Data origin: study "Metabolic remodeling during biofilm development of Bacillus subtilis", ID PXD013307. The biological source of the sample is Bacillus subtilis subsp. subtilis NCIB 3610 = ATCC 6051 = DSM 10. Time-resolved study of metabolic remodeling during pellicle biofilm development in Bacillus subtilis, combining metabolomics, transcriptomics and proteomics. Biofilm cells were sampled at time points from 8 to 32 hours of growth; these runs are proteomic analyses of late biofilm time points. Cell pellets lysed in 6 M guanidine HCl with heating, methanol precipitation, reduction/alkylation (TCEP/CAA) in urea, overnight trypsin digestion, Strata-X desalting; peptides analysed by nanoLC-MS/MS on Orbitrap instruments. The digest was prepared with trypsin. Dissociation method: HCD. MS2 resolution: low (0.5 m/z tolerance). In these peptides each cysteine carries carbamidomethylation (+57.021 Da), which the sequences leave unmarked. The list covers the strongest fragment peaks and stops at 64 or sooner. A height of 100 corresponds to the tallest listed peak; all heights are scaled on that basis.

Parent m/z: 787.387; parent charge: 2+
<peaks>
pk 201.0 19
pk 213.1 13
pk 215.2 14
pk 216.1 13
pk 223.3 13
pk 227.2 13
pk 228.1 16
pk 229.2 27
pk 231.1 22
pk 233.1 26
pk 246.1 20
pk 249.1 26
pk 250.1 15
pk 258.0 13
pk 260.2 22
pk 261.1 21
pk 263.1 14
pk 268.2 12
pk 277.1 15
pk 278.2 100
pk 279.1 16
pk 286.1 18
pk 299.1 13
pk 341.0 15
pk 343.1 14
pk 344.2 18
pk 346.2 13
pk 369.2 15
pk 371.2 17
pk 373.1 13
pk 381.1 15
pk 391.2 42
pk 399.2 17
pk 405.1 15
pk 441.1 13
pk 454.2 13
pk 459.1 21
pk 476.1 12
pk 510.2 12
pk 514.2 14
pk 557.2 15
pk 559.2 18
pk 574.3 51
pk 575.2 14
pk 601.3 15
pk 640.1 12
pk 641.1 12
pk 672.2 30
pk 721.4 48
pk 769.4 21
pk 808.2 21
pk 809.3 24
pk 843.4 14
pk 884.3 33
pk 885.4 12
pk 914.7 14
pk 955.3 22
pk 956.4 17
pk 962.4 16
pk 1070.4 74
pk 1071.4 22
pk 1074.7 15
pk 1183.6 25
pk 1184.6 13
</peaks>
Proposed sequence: YNLIDAYFPGSTGR
Match probability: 99%
Molecular formula: C72H104N18O22
Share of listed intensity explained: 39%
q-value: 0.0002
From protein: SPbeta prophage-derived uncharacterized lipoprotein YokB (yokB, O32005)
Location: 173-186
Species: Bacillus subtilis
Observed mass: 1572.759 Da
Stretches of unproven order: Y1-N2, P9-R14
Peak identities: b2 = 278.2, y10 = 1070.4, y6 = 574.3, y7 = 721.4, b3 = 391.2, y8 = 884.3, b6-18 = 672.2, y11 = 1183.6, y10 iso1 = 1071.4, y9 = 955.3, b5-18 = 601.3, y6 iso1 = 575.2, y11 iso1 = 1184.6, b3-18 = 373.1, y8 iso1 = 885.4